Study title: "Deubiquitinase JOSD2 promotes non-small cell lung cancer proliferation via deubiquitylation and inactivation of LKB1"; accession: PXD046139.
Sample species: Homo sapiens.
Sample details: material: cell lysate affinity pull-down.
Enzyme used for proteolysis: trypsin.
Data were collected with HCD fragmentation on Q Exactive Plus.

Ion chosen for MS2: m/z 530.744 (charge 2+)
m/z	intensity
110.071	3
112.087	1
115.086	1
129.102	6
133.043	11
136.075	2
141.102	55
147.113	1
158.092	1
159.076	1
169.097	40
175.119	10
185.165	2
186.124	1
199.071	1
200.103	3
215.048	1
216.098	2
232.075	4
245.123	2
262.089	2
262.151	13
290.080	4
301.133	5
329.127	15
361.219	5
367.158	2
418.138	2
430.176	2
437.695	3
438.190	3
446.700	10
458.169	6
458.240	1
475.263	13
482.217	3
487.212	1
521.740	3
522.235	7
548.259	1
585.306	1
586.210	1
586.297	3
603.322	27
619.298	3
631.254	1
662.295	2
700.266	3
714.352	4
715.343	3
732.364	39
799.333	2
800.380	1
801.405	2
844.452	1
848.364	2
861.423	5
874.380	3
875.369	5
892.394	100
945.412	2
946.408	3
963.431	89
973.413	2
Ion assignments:
- y1, 175.119
- y2, 262.151
- y3, 361.219
- y4, 475.263
- y5, 603.322
- y6, 732.364
- y7, 892.394
- y7^2, 446.700
- y8, 963.431
- y8^2, 482.217
- b2, 169.097
- b3, 329.127
- b4, 458.169
- b6, 700.266
- b7, 799.333
- y1-NH3, 158.092
- y2-NH3, 245.123
- y4-NH3, 458.240
- y5-H2O, 585.306
- y5-NH3, 586.297
- y6-H2O, 714.352
- y6-NH3, 715.343
- y7-H2O, 874.380
- y7-NH3, 875.369
- y7-H2O^2, 437.695
- y7-NH3^2, 438.190
- y8-H2O, 945.412
- y8-NH3, 946.408
- a2, 141.102
- a3, 301.133
- a4, 430.176
- parent-H2O^2, 521.740
- parent-NH3^2, 522.235
- internal AC[+57.0215], 232.075
- internal C[+57.0215]E, 290.080
- internal C[+57.0215]EQ, 418.138
- immonium R-NH3, 112.087
- immonium C(cam), 133.043
Best candidate: PAC[+57.0215]EQNVSR
How sure: firm
Alternative assignments: nothing close
Modified residues: carbamidomethylation on C3 | Matched intensity: 91% | Cleavages seen: 8 of 8 | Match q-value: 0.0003 | Observed mass: 1059.473 Da | Cleavage: one end was not made by the enzyme | Order not shown by the fragments: none